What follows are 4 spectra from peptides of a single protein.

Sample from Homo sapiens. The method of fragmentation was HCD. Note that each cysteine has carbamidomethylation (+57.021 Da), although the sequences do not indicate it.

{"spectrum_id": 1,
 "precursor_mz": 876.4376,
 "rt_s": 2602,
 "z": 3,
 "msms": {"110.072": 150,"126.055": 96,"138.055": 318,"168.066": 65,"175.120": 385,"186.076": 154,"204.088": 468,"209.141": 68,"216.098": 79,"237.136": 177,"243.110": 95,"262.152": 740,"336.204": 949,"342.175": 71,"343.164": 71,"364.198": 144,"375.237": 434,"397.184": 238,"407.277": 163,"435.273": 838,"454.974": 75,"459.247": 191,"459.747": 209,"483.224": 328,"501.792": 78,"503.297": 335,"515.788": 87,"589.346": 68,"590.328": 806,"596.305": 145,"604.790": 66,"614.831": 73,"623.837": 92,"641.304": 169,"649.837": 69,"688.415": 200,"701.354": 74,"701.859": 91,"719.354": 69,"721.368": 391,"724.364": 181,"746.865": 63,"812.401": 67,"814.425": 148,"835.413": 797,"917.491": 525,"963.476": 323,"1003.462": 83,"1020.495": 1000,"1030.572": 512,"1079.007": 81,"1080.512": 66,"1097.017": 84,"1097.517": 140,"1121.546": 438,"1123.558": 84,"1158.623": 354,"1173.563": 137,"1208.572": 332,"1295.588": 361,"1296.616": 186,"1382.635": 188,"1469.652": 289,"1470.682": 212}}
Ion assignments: 175.12 y1, 262.15 y2, 375.24 y3, 503.30 y4, 590.33 y5, 721.37 y6, 835.41 y7, 963.48 y8, 1020.50 y9, 1121.55 y10, 1208.57 y11, 604.79 y11(2+), 1382.64 y13, 1097.02 y21(2+), 336.20 b3, 435.27 b4, 589.35 b6, 688.42 b7, 917.49 b9, 459.25 b9(2+), 1030.57 b10, 515.79 b10(2+), 1158.62 b11, 1003.46 y9-NH3, 701.35 b14-H2O(2+), 701.86 b14-NH3(2+), 407.28 a4, 209.14 internal VH-CO, 216.10 internal QS, 237.14 internal VH, 243.11 internal QN, 343.16 internal NDI, 483.22 internal PGVND, 596.31 internal PGVNDI, 110.07 H immonium, 459.75 b9(2+)+i, 1097.52 y21(2+)+i
Top candidate: VVHVPGVNDIQSSSSTGQNMSQISR, 0.99

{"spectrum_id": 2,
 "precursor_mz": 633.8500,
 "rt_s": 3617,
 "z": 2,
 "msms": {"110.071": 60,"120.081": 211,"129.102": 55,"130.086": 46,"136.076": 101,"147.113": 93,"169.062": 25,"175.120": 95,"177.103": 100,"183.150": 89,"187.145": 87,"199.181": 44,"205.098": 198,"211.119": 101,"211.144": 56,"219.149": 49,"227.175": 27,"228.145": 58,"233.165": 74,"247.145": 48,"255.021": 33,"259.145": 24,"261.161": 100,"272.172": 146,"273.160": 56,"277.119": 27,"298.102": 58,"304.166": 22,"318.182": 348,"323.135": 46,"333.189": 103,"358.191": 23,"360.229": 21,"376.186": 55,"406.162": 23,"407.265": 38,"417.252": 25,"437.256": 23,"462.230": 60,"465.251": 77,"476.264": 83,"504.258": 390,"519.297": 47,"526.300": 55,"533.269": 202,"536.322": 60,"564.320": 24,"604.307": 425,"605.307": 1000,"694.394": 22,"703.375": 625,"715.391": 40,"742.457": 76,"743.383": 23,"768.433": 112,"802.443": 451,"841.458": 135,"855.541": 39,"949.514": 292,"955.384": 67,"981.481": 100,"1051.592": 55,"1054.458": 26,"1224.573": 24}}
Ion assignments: 175.12 y1, 333.19 y3, 462.23 y4, 533.27 y5, 604.31 y6, 703.38 y7, 802.44 y8, 949.51 y9, 205.10 b2, 318.18 b3, 465.25 b4, 564.32 b5, 177.10 a2, 437.26 a4, 536.32 a5, 219.15 internal FV-CO, 233.17 internal FL-CO, 247.15 internal FV, 261.16 internal FL, 360.23 internal LFV, 417.25 internal FVVA, 120.08 F immonium
Top candidate: GFLFVVAAETGR, 0.99

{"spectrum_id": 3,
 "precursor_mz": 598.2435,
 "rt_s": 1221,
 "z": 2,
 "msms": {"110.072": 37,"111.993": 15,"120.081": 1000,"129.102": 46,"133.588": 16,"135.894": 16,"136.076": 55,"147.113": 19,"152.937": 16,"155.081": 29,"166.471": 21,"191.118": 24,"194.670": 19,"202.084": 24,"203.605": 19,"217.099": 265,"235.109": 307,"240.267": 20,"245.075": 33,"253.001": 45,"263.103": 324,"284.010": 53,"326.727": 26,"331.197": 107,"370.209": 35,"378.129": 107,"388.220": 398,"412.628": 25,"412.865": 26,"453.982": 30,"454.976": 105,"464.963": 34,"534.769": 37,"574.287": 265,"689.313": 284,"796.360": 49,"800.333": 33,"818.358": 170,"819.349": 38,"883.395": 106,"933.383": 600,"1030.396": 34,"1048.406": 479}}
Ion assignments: 147.11 y1, 331.20 y3, 388.22 y4, 574.29 y6, 689.31 y7, 818.36 y8, 933.38 y9, 1048.41 y10, 263.10 b2, 378.13 b3, 129.10 y1-H2O, 370.21 y4-H2O, 800.33 y8-H2O, 1030.40 y10-H2O, 235.11 a2, 155.08 internal GP, 245.08 internal DE, 120.08 F immonium
Top candidate: FDDEDGEGPSK, 0.99

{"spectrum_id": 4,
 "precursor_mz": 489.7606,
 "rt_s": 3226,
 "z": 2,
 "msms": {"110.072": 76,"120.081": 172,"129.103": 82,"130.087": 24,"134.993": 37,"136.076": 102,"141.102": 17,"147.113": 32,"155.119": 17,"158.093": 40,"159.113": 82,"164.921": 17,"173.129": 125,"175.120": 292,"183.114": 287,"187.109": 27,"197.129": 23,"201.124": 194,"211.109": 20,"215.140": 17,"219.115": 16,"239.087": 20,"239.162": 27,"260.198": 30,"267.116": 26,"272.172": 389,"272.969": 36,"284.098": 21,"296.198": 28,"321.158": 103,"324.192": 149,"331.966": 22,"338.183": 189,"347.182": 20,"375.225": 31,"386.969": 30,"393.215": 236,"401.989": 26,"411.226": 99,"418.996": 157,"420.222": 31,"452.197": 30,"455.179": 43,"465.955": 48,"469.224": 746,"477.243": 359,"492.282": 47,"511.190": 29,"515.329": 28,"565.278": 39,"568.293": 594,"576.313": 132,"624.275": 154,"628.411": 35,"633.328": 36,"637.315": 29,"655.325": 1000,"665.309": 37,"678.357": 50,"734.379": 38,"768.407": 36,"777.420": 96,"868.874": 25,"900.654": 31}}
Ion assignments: 175.12 y1, 338.18 y2, 469.22 y3, 568.29 y4, 655.33 y5, 768.41 y6, 211.11 b2, 324.19 b3, 411.23 b4, 158.09 y1-NH3, 321.16 y2-NH3, 452.20 y3-NH3, 637.32 y5-H2O, 393.22 b4-H2O, 492.28 b5-H2O, 183.11 a2, 296.20 a3, 159.11 internal SV-CO, 173.13 internal LS-CO, 187.11 internal SV, 201.12 internal LS, 136.08 Y immonium
Top candidate: [Gln->pyro-Glu]-QVLSVMYR, 0.99

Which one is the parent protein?
Aryl hydrocarbon receptor nuclear translocator 2 (ARNT2, Q9HBZ2).

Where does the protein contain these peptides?
FDDEDGEGPSK (52-62), GFLFVVAAETGR (148-159), QVLSVMYR (395-402), VVHVPGVNDIQSSSSTGQNMSQISR (541-565).

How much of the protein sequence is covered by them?
Coverage = 56/717 residues = 8%.